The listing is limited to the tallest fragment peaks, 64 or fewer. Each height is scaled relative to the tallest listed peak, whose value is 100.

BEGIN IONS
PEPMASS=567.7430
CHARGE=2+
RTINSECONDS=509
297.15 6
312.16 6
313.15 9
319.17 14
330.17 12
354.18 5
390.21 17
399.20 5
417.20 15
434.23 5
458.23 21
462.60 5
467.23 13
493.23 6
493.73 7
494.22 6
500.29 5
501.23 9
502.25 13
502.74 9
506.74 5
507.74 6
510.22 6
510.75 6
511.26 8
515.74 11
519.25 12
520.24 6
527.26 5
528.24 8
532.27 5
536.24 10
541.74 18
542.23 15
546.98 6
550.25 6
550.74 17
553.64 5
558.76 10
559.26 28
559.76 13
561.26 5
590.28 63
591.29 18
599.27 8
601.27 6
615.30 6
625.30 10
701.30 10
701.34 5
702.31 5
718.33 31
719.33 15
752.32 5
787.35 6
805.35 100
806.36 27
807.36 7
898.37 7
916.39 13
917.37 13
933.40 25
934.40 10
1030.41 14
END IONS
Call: NSQSQAEAHY
ID confidence: 99%
Chemical formula: C46H67N15O19
Monoisotopic mass: 1133.4738 Da
Precursor mass error: -2.0 ppm
Explained intensity: 58%
Cleavages seen: 8 of 9
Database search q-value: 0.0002
Source protein: Zinc finger protein 385A (ZNF385A, Q96PM9)
Residues: 84-93
Order not fixed by the main ion series: H9-Y10
Marked peaks:
y7 805.35
y5 590.28
y6 718.33
y7+i 806.36
y8 933.40
y5+i 591.29
y3 390.21
b4 417.20
y6+i 719.33
y2 319.17
y8-NH3 916.39
y8²⁺ 467.23
y4 519.25
b3 330.17
prec-H2O²⁺ 558.76
y6-NH3 701.30
y8+i 934.40
b3-NH3 313.15
y4-H2O 501.23
b5-NH3 528.24
b6-NH3 599.27
y7-H2O 787.35
y9²⁺ 510.75
b3-H2O 312.16
b4-H2O 399.20
b5-H2O 527.26

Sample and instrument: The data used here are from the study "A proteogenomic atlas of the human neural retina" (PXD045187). Sampled organism(s): Homo sapiens. Sample conditions: material: neural retina; clinical group: healthy (no visual impairment). The digest was prepared with chymotrypsin. Spectrometer: timsTOF Pro 2. Low-resolution MS/MS; allow 0.5 m/z on fragment masses.